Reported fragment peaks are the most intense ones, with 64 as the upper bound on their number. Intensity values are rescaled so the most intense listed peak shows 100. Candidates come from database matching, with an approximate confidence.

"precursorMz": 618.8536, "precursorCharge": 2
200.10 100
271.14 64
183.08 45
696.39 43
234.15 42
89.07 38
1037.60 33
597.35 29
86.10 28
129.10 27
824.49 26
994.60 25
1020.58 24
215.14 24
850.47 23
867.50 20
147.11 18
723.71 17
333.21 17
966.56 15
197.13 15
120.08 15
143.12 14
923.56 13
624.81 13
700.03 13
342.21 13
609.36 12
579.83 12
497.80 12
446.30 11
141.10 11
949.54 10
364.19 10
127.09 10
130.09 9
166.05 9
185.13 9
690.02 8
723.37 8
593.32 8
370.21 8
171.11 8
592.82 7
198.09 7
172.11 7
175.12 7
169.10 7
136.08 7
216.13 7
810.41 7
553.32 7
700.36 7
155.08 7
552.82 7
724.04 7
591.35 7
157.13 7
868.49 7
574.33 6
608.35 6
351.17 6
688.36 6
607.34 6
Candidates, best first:
1. AQAVK[Carbamyl]SYLVSK 0.90
Molecular formula: C55H93N15O17
Bonds covered: 9 of 10
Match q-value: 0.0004
Neutral mass: 1235.693 Da
Order taken from the database: A1-Q2
Ions assigned: 86.10 is imm. L/I; 129.10 is y(1)-H2O; 130.09 is y(1)-NH3; 136.08 is imm. Y; 143.12 is internal AV-CO; 147.11 is y(1); 171.11 is internal AV; 172.11 is a(2); 183.08 is b(2)-NH3; 200.10 is b(2); 216.13 is y(2)-H2O; 234.15 is y(2); 271.14 is b(3); 333.21 is y(3); 342.21 is a(4); 364.19 is internal SYL; 370.21 is b(4); 446.30 is y(4); 574.33 is y(10)-H2O 2+; 591.35 is y(5)-H2O; 609.36 is y(5); 696.39 is y(6); 850.47 is y(7)-NH3; 867.50 is y(7); 949.54 is y(8)-NH3; 966.56 is y(8); 1020.58 is y(9)-NH3; 1037.60 is y(9)

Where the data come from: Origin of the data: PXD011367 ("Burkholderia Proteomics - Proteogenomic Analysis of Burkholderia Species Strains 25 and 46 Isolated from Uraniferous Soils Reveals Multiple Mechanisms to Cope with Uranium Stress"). The sample was taken from Burkholderia sp. H5.7(2011). Sample details: strain: SRS-46; genome: SAMN08567954; material: cells; treatment: untreated (no uranium); dose: 0 µM uranium; time: 1 day; medium: 4 M medium with 0.04% yeast extract. The protease here was trypsin. MS used: Q Exactive.